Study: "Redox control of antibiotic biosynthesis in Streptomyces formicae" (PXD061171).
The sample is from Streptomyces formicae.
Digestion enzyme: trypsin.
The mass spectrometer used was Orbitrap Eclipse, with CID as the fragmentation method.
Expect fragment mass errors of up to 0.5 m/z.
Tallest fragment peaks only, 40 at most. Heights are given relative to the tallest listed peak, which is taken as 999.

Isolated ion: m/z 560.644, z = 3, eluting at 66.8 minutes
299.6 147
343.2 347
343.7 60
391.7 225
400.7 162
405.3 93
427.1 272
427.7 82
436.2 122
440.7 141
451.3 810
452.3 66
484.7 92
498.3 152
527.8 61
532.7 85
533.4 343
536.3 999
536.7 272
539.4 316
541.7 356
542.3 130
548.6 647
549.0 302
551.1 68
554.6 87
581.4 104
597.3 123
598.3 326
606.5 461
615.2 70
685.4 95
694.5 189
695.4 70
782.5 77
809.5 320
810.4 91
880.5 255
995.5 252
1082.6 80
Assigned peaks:
451.3	y1 +K[+304.2071]
598.3	y2 +M[+15.9949]
299.6	y2^2+
685.4	y3 +S
343.2	y3^2+
400.7	y4^2+ +D
436.2	y5^2+ +A
581.4	b2 +[+304.2071]-LY
694.5	b3 +I
809.5	b4 +D
405.3	b4^2+
880.5	b5 +A
440.7	b5^2+
995.5	b6 +D
498.3	b6^2+
1082.6	b7 +S
541.7	b7^2+
615.2	b8^2+ +M[+15.9949]
782.5	y4-H2O
391.7	y4-H2O^2+
484.7	y6-H2O^2+
532.7	b7-H2O^2+
606.5	b8-H2O^2+
427.7	y5-NH3^2+ or y5-H2O^2+
554.6	precursor-H2O^3+
452.3	y1 13C
695.4	b3 13C
810.4	b4 13C
Sequences that fit:
#1 [+304.2071]-LYIDADSM[+15.9949]K[+304.2071]	0.99
Modifications: a TMTpro tag on the N-terminus, oxidation on M8 and a TMTpro tag on K9 | Formula: C62[13C]14H124N12[15N]4O23S | Calculated monoisotopic mass: 1678.9097 Da | Bond coverage: 7 of 8 | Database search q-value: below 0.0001 | Protein: Cholesterol esterase (KY5_5546, A0A291QGF0) | Protein positions: 122-130 | Species: Streptomyces formicae